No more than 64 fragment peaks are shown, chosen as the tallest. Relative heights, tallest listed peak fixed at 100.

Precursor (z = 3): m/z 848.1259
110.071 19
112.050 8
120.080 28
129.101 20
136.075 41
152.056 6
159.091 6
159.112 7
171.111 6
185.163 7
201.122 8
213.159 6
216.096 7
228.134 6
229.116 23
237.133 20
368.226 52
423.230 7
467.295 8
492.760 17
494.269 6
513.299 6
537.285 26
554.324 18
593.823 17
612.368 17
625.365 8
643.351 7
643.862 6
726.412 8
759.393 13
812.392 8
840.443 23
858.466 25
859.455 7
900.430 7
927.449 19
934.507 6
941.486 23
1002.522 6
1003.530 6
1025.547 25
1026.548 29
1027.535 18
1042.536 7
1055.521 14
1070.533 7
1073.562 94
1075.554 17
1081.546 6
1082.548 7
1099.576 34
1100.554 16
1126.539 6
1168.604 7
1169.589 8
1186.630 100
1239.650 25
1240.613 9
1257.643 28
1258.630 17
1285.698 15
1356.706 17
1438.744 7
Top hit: KGDIVVM[Oxidation]VSGALVASGTTNTASVHVL (0.99)
Modifications: oxidation on M7
Theoretical neutral mass: 2541.3472 Da
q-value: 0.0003
Source protein: Pyruvate kinase (VC_0485, Q9KUN0)
Location: 445-470
Species: Vibrio cholerae
Precursor neutral mass: 2541.356 Da
Order not shown by the fragments: K1-V5, S9-G10, A14-S15, H24-L26
Ion assignments: 110.071 = imm H, 171.111 = internal VA, 201.122 = internal DI-CO, 213.159 = y2-H2O, 216.096 = internal TN, 229.116 = internal DI, 237.133 = internal VH, 368.226 = y3, 423.230 = internal SVHV, 467.295 = y4, 492.760 = b10-H2O(2+), 513.299 = b5, 537.285 = b11(2+), 554.324 = y5, 593.823 = b12(2+), 612.368 = b6, 625.365 = y6, 643.351 = b13(2+), 726.412 = y7, 759.393 = b7, 840.443 = y8, 858.466 = b8, 941.486 = y9, 1002.522 = b10, 1003.530 = b10 isotope, 1042.536 = y10, 1073.562 = b11, 1081.546 = y11-H2O, 1082.548 = y11-NH3, 1099.576 = y11, 1168.604 = y12-H2O, 1169.589 = y12-NH3, 1186.630 = b12, 1239.650 = y13-H2O, 1240.613 = y13-NH3, 1257.643 = y13, 1285.698 = b13, 1356.706 = y14

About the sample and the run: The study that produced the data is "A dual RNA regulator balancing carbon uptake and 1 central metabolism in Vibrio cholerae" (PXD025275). The sample comes from Vibrio cholerae O1 biovar El Tor str. N16961. Sample details: material: cell lysate immunoprecipitate; genotype: wild type with empty vector control; treatment: anti-FLAG pull-down; medium: LB; time: mid-log phase. For digestion, trypsin was used. For these measurements the instrument was Q Exactive Plus and fragmentation was done by HCD.